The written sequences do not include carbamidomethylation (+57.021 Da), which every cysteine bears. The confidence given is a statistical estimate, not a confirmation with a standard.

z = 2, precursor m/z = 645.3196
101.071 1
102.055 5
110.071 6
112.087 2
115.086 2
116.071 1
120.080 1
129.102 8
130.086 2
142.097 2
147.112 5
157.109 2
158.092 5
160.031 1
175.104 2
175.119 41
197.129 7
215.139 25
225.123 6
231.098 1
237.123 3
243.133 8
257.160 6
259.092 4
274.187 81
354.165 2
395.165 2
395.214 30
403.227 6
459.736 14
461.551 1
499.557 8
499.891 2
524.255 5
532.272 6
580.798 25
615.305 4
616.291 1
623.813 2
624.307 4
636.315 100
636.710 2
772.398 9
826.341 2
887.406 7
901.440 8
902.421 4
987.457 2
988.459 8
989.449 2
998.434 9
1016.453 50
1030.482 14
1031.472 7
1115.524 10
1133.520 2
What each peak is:
175.119 y1 +R
274.187 y2 +V
403.227 y3 +E
532.272 y4 +E
395.214 y6 2+ +TR
459.736 y7 2+ +E
524.255 y8 2+ +E
580.798 y9 2+ +I
243.133 b2 +EI
887.406 b7
1016.453 b8 +E
1115.524 b9 +V
157.109 y1-H2O
158.092 y1-NH3
257.160 y2-NH3
772.398 y6-NH3
901.440 y7-NH3
1030.482 y8-NH3
225.123 b2-H2O
354.165 b3-H2O
998.434 b8-H2O
102.055 a1
215.139 a2
988.459 a8
636.315 precursor-H2O 2+
231.098 ET internal
259.092 EE internal
112.087 R-NH3 immonium
Top candidate: EIEETREEVR
Match probability: 60%
Not ruled out: ELEETREEVR [35%]
I/L variants: identical fragment masses.

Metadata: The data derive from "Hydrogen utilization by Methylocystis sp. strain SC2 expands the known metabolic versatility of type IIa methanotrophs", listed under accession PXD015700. Taxonomy: Methylocystis hydrogenophila. Sample details: strain: SC2; material: cells. For digestion, trypsin was used. What were the spectra measured on? Q Exactive.